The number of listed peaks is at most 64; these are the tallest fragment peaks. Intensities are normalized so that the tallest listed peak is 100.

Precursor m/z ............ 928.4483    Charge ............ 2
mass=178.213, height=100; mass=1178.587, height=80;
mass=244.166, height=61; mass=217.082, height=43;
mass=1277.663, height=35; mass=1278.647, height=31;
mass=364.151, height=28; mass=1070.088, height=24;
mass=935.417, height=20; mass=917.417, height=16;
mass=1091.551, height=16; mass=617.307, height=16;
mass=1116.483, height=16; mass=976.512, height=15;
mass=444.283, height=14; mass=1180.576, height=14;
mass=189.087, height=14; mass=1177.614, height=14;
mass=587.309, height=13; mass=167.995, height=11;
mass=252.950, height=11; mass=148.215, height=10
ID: SEFSQVSN[Deamidated]FFTHSLPK
Certainty: 98%
Competing matches: none in contention
Mods: deamidation on N8 | Precursor error: +1.7 ppm | Matched intensity: 48% | Bonds covered: 7 of 15 | Protein match: Histidine-rich glycoprotein (EGK_11809, G7MJ28) | Location: 505-520 | Species: Macaca mulatta | Stretches of unproven order: S1-E2, S4-Q5, N8-H12, S13-L14, P15-K16
Peak assignments: 189.09: a2, 217.08: b2, 244.17: y2, 364.15: b3, 444.28: y4, 1091.55: y9, 1178.59: y10, 1277.66: y11

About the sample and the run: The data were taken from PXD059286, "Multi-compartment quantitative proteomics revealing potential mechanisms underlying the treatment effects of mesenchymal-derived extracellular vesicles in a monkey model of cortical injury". Species sampled: Macaca mulatta. Sample conditions: material: depleted plasma; health: cortical injury of primary motor cortex; time: 14 days after injury (before second infusion). Digested with trypsin. The spectra come from Orbitrap Fusion Lumos, and fragmentation was by HCD.